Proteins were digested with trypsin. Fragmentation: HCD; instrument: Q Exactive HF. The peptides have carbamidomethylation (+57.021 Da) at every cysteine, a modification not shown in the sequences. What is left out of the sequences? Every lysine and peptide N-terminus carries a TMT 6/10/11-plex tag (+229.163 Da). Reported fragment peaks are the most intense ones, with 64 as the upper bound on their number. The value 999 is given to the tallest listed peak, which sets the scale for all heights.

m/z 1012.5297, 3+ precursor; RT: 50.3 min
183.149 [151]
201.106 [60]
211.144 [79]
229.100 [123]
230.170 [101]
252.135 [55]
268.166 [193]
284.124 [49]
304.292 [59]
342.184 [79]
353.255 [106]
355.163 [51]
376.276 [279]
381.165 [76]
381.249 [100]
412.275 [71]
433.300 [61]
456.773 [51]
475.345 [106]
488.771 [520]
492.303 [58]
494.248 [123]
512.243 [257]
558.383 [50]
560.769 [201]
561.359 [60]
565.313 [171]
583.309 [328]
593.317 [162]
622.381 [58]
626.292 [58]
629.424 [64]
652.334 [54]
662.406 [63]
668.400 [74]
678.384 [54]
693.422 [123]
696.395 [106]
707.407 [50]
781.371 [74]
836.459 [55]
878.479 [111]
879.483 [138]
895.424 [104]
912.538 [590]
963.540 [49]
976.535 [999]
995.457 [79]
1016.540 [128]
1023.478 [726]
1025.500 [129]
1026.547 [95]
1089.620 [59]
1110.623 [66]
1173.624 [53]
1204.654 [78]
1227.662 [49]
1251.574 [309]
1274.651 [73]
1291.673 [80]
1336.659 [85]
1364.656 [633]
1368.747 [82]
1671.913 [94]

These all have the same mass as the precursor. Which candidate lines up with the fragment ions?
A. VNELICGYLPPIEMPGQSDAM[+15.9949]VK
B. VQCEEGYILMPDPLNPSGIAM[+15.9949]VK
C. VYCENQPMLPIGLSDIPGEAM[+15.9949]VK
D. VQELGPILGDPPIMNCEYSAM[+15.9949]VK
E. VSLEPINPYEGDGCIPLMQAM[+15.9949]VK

C. Looking at matched b and y ions, we get 5 for A, 4 for B, 19 for C, 4 for D and 4 for E.

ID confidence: 0.99
Fragment matches:
376.276 y_1+
475.345 y_2+
622.381 y_3+
693.422 y_4+
879.483 y_6+
976.535 y_7+
488.771 y_7++
1089.620 y_8+
1204.654 y_9+
1291.673 y_10+
1671.913 y_14+
836.459 y_14++
492.303 b_2+
652.334 b_3+
781.371 b_4+
895.424 b_5+
1023.478 b_6+
1251.574 b_8+
1364.656 b_9+
558.383 y_3-CH4SO+
629.424 y_4-CH4SO+
912.538 y_7-CH4SO+
456.773 y_7-CH4SO++
1274.651 y_10-NH3+
1336.659 a_9+
183.149 LP-CO internal
201.106 PM-CO internal
211.144 LP internal
229.100 PM internal
268.166 PIG internal
284.124 PGE internal
342.184 PML internal
355.163 PGEA internal
381.249 LPIG internal
583.309 PIGLSD internal
230.170 cleaved tag